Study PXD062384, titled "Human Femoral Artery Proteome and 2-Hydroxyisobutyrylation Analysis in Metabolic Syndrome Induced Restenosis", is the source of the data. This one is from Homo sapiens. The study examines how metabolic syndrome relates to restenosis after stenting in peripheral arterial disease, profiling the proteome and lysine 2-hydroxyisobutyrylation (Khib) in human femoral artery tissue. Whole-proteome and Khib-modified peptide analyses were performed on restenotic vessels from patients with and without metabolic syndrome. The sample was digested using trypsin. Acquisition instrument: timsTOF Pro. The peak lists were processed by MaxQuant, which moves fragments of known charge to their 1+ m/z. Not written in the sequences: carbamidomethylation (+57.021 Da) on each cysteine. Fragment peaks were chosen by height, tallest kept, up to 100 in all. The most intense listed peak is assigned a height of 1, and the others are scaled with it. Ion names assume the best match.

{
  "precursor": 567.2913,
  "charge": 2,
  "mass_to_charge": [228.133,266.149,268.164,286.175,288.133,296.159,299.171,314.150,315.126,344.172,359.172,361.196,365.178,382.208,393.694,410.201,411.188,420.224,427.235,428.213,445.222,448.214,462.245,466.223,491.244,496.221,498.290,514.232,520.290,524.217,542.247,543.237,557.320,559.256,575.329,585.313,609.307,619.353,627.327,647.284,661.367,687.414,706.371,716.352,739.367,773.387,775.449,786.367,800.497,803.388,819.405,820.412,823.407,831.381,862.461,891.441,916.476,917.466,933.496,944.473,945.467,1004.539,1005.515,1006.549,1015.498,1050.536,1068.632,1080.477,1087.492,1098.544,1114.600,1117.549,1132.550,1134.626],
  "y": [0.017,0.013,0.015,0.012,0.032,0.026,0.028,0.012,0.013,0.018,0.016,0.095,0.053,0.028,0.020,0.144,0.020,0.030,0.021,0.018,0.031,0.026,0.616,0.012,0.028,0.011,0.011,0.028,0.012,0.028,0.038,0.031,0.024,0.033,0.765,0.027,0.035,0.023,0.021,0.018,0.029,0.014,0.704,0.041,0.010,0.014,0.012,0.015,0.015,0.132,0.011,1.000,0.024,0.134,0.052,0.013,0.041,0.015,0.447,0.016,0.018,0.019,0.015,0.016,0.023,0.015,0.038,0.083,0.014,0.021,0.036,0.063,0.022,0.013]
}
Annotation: 361.20 y2 +WR, 462.25 y3 +T, 575.33 y4 +L, 706.37 y5 +M, 820.41 y6 +N, 933.50 y7 +L, 1004.54 y8 +A, 428.21 b4, 559.26 b5 +M, 773.39 b7 +LT, 344.17 y2-NH3, 445.22 y3-NH3, 557.32 y4-H2O, 803.39 y6-NH3, 916.48 y7-NH3, 296.16 b3-H2O, 410.20 b4-H2O, 411.19 b4-NH3, 286.18 a3, 228.13 internal LN, 288.13 internal TW, 299.17 internal ALN, 359.17 internal LNM
Peptide: EALNMLTWR
Est. probability: 99%
Molecular formula: C50H80N14O14S | Intensity explained: 76% | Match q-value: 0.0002 | From protein: CD109 antigen (CD109, Q6YHK3) | Residues: 1106-1114 | Species: Homo sapiens | Order taken from the database: W8-R9